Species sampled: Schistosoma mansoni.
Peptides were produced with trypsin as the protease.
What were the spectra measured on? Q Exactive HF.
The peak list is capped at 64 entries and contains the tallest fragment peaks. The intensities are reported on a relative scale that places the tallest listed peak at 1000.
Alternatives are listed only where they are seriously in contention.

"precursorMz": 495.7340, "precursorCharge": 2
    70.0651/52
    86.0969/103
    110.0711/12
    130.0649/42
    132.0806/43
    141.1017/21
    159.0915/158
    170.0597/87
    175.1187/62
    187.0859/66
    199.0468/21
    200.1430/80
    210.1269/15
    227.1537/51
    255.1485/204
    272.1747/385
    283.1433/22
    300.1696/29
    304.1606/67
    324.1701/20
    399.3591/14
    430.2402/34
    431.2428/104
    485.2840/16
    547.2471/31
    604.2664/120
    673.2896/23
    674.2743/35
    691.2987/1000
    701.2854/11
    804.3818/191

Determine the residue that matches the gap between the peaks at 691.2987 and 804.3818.
Peak-to-peak difference 113.0831; matches leucine or isoleucine (L/I), residue mass 113.0841.

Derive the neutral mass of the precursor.
It is 989.453 Da, since (m/z − 1.00728) × 2 gives that value.

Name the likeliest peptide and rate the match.
WISGGGEER, 99%

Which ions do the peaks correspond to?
{"y1": 175.1187, "y2": 304.1606, "y5": 547.2471, "y6": 604.2664, "y7": 691.2987, "y8": 804.3818, "b2": 300.1696, "y7-H2O": 673.2896, "y7-NH3": 674.2743, "a2": 272.1747, "L/I immonium": 86.0969, "W immonium": 159.0915}

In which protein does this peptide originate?
Basement membrane-specific heparan sulfate proteoglycan core protein (A0A5K4F322), residues 2933 to 2941 (not unique: other genes encoding it, 1).

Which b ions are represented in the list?
b2.

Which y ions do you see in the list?
y1, y2, y5, y6, y7 and y8.

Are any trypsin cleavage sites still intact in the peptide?
Missed cleavages: none.